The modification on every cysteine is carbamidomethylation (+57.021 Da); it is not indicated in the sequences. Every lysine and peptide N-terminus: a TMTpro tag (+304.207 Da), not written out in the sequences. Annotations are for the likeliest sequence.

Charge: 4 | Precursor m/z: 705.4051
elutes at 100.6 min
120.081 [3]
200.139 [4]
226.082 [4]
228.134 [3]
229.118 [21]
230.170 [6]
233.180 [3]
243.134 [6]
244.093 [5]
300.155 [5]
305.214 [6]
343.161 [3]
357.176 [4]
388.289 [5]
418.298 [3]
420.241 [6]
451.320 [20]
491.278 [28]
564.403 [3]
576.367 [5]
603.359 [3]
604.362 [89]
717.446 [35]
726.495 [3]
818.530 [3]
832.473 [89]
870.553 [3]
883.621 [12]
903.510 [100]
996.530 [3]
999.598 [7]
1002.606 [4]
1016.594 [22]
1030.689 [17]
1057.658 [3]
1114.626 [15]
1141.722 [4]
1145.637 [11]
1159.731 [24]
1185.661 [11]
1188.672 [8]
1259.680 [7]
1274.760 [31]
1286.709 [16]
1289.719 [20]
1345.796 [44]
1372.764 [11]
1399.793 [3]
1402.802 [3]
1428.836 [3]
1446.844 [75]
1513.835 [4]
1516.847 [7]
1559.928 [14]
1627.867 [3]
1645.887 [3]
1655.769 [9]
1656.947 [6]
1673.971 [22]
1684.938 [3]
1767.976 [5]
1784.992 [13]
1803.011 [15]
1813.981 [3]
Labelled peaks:
120.081,imm. F
200.139,NL-CO internal
226.082,EN-H2O internal
228.134,NL internal
229.118,LD internal
243.134,LE internal
244.093,EN internal
300.155,LDA internal
305.214,cleaved tag
357.176,LEN internal
420.241,b1
451.320,y1
491.278,b2
576.367,a3
604.362,b3
717.446,b4
832.473,b5
883.621,y2
903.510,b6
1016.594,b7
1030.689,y3
1141.722,y4-H2O
1145.637,b8
1159.731,y4
1259.680,b9
1274.760,y5
1345.796,y6
1372.764,b10
1428.836,y7-H2O
1446.844,y7
1559.928,y8
1656.947,y9-NH3
1673.971,y9
1784.992,y10-H2O
1803.011,y10
Rank 1: DAILDALENLTADEFKK (high)
Elemental formula: C108[13C]21H211N23[15N]6O39; Theoretical neutral mass: 2817.5946 Da; Error: -1.2 ppm; Intensity explained: 82%; Species: Rattus norvegicus; Residues whose order the peaks leave open: none

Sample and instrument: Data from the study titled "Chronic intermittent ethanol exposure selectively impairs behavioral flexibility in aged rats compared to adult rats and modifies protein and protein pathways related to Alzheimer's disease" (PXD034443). The sample was obtained from Rattus norvegicus. Digest: trypsin. Data were collected on Q Exactive HF.